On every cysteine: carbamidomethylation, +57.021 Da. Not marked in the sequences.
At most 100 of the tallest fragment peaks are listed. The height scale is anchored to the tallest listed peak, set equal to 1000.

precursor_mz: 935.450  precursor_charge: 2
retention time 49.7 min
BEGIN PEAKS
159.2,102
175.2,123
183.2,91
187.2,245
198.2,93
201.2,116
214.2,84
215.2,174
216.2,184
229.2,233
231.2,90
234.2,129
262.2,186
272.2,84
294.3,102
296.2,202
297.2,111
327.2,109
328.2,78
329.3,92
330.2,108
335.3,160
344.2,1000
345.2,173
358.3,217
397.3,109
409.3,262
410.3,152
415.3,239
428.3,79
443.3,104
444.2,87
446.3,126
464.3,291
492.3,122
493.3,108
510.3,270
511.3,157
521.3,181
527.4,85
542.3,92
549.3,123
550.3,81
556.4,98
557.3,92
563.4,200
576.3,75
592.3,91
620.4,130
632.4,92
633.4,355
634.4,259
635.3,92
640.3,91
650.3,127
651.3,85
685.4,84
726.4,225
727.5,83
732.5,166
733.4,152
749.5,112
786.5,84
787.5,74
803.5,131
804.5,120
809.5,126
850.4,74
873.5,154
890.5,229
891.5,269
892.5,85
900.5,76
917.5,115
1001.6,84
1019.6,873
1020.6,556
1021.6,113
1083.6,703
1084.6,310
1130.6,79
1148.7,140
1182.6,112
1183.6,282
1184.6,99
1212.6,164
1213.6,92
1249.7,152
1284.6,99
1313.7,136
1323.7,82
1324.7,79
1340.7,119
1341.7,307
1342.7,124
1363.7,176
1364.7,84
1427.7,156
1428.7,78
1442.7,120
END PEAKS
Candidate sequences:
- LDDVNTEPLM[+15.9949]YVETSK	0.99
PTMs: oxidation on M10; Formula: C80H128N18O31S; Bond coverage: 12 of 15; Protein match: Uncharacterized protein (Tb11.39.0010, Q386X1); Location: 47-62; Protein's organism: Trypanosoma brucei; Neutral mass: 1868.885 Da; Residues the ladder does not order: L1-D2, P8-L9, S15-K16
Peak labels: b3 (344.2); y9 (1083.6); y9 isotope (1084.6); y4 (464.3); a4 (415.3); b2 (229.2); y6 (726.4); y5 (563.4); y2-H2O (216.2); y10 (1212.6); y3 (335.3); y12 (1427.7); y7 (873.5); y11 (1313.7); y2 (234.2); y4-H2O (446.3); a2 (201.2); b4 (443.3); y10 isotope (1213.6); b5 (557.3); b6-H2O (640.3); y6 isotope (727.5); y12 isotope (1428.7)

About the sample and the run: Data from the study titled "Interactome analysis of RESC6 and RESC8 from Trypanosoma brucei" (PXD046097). The sample originates from Trypanosoma brucei. Experimental condition: strain: procyclic form 29-13; material: mitochondrial extract; extract: streptavidin pulldown of biotinylated proteins; genotype: RESC8-TurboID, RESC14 RNAi. Proteins were subjected to digestion with trypsin. Instrument: Orbitrap Fusion Lumos (fragmentation by HCD). Fragment m/z values are accurate only to about 0.5.